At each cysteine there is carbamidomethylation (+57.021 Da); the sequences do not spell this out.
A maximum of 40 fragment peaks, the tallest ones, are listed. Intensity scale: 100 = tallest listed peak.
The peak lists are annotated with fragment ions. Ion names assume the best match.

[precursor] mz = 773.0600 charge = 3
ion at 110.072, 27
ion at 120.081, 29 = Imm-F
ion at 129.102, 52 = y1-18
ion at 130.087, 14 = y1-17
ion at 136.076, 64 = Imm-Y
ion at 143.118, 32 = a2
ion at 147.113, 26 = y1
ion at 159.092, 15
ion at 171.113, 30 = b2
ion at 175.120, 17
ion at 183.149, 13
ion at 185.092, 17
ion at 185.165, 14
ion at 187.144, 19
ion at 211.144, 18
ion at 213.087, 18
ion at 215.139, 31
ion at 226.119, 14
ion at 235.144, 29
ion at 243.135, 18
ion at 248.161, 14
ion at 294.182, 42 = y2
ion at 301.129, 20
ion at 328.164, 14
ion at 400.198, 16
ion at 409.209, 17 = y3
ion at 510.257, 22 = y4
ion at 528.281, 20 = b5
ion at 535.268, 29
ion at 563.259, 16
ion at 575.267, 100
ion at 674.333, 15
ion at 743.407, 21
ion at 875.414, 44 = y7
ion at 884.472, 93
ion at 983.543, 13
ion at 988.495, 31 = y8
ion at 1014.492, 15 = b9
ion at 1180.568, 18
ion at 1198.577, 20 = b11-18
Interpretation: VANKDPLM[Oxidation]ETTLLTTYTDFK - high, 90%
Formula: C103H165N23O35S | Error: +1.0 ppm | Explained intensity: 42% | Bond coverage: 9 of 19 | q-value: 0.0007 | Observed mass: 2316.158 Da | Residues the ladder does not order: V1-A2, N3-D5, P6-E9, T10-L12, T14-Y16

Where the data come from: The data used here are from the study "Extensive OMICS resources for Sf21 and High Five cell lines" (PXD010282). The study covers Spodoptera frugiperda and Trichoplusia ni. Sample conditions: strain: Sf21; material: cells; extract: tryptic peptides, high pH reversed-phase prefractionated; method: MaxQuant Andromeda peak list, HCD FTMS. Enzyme used for proteolysis: trypsin. The peak lists were processed by MaxQuant, which moves fragments of known charge to their 1+ m/z.